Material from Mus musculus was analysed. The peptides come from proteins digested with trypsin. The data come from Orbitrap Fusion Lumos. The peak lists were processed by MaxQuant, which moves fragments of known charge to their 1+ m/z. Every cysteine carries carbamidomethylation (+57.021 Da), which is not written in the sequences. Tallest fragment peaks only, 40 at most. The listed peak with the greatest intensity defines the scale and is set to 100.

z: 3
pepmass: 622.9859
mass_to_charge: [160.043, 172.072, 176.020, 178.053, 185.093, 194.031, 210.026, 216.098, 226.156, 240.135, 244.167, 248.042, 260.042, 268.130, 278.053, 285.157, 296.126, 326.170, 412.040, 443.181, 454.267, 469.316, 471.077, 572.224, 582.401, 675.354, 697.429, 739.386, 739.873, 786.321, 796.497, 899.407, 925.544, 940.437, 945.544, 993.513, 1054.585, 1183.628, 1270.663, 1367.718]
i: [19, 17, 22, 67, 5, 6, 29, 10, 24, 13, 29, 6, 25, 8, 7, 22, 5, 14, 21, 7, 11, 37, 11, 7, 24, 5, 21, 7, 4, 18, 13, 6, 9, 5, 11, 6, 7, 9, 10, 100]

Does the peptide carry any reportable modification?
Negative.

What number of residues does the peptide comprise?
Its length is 17 residues.

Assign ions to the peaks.
m/z 244.167: y2 +PK
m/z 469.316: y4 +PK
m/z 582.401: y5 +I
m/z 697.429: y6 +D
m/z 796.497: y7 +V
m/z 925.544: y8 +E
m/z 1054.585: y9 +E
m/z 1183.628: y10 +E
m/z 1270.663: y11 +S
m/z 1367.718: y12 +P
m/z 172.072: b2 +NG
m/z 285.157: b3 +L
m/z 226.156: y2-H2O
m/z 454.267: y8-H2O++
m/z 675.354: y12-H2O++
m/z 739.386: y13-H2O++
m/z 739.873: y13-NH3++
m/z 268.130: b3-NH3
m/z 185.093: internal PS
m/z 216.098: internal SQ
m/z 326.170: internal DIP
m/z 443.181: internal PSEE
m/z 572.224: internal PSEEE

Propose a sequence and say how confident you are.
NGLSQPSEEEVDIPKPK
ID confidence: firm

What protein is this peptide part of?
Nucleolar RNA helicase 2 (Ddx21, Q9JIK5), residues 186 to 202.

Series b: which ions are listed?
b2 and b3.

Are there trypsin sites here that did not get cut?
No, none.